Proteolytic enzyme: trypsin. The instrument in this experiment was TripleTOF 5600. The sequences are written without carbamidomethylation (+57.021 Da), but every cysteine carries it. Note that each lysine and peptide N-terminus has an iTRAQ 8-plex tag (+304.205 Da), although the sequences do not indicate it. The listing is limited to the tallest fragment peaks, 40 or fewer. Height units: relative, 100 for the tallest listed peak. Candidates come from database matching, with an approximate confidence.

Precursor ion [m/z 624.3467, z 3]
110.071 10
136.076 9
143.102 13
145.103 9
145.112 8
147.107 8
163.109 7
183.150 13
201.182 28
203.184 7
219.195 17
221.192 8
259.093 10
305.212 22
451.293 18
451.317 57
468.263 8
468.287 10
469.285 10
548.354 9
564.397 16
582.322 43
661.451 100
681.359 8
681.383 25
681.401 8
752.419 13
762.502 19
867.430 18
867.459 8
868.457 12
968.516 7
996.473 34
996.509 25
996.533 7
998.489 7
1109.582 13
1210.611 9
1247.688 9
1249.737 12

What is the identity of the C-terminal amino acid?
K, that is, lysine.

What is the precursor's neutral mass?
1870.018 Da, obtained as 3 × (m/z − 1.00728).

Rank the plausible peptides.
YNVADEITPIK [high, 99%]

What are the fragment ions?
ion	m/z
y1 +K	451.317
y2 +I	564.397
y3 +P	661.451
y4 +T	762.502
b1 +Y	468.287
b2 +N	582.322
b3 +V	681.383
b4 +A	752.419
b5 +D	867.459
b6 +E	996.509
b7 +I	1109.582
b8 +T	1210.611
imm. Y	136.076
whole tag	305.212

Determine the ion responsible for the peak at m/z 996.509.
Peak m/z 996.509 -> b6: the first 6 residues (YNVADE), charge 1+.